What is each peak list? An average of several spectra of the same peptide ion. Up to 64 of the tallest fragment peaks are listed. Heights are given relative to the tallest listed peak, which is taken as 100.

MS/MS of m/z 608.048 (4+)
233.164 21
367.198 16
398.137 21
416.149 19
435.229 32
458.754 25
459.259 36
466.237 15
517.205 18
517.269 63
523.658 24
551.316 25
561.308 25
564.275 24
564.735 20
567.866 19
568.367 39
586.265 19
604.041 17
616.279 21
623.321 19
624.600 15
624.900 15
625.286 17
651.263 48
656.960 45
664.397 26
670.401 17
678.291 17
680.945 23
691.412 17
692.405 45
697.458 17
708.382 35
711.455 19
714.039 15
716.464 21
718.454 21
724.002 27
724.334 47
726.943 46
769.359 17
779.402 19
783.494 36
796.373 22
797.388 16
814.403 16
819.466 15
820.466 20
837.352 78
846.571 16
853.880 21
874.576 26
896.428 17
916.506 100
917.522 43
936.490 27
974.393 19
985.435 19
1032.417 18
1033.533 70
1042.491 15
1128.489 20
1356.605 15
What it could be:
#1 FLSIVYDHVINPGHWTEDMR, high, 90%
Matched intensity: 18%; Order not fixed by the main ion series: F1-I4, V5-Y6, H8-V9, I10-N11, P12-G13, T16-R20
Assigned peaks: 651.263 y5; 837.352 y6; 974.393 y7; 1128.489 y9; 564.735 y9++; 678.291 y11++; 796.373 y13++; 853.880 y14++; 656.960 y16+++; 233.164 a2

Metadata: The sample comes from Zea mays. Fragmentation by CID.